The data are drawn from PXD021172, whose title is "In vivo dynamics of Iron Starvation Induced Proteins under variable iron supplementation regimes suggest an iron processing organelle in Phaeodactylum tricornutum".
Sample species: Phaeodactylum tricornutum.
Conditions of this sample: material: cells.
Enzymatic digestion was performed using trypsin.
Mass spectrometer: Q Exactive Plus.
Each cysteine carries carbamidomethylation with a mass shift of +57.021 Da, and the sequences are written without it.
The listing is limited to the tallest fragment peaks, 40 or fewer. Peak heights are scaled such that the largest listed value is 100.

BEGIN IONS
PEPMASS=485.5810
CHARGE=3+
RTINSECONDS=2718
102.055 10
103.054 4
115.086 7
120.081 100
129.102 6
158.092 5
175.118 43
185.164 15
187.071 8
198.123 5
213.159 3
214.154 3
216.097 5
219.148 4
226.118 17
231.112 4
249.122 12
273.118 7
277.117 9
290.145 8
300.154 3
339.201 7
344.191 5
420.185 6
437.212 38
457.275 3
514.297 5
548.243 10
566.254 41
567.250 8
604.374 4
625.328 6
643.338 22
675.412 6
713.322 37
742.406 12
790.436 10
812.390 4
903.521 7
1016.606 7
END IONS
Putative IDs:
- KSQLGEVFEFDR | almost certain
Modifications: none; Molecular formula: C65H99N17O21; Calculated monoisotopic mass: 1453.7201 Da; Intensity explained: 78%; Bond coverage: 9 of 11; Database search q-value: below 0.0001; From protein: Photosystem II CP47 reaction center protein (psbB, A0A6B9XNA4); Residues: 423-434; Residues whose order the peaks leave open: K1-Q3
Labelled peaks:
imm(E)	102.055
imm(F)	120.081
y1-NH3	158.092
y1	175.118
int GE	187.071
b2-H2O	198.123
int SQ	216.097
int FE-CO	249.122
y2-NH3	273.118
int FE	277.117
y2	290.145
int LGE	300.154
b3	344.191
y3-NH3	420.185
y3	437.212
b4	457.275
b5	514.297
y4-H2O	548.243
y4	566.254
b6-H2O	625.328
b6	643.338
y5	713.322
b7	742.406
y6	812.390
Further peaks fit a co-eluting peptide: VLPQLIDASTLKR, 3+, precursor 485.30. Ions: b2 213.159, y5 604.374, y6 675.412, y7 790.436, y8 903.521, y9 1016.606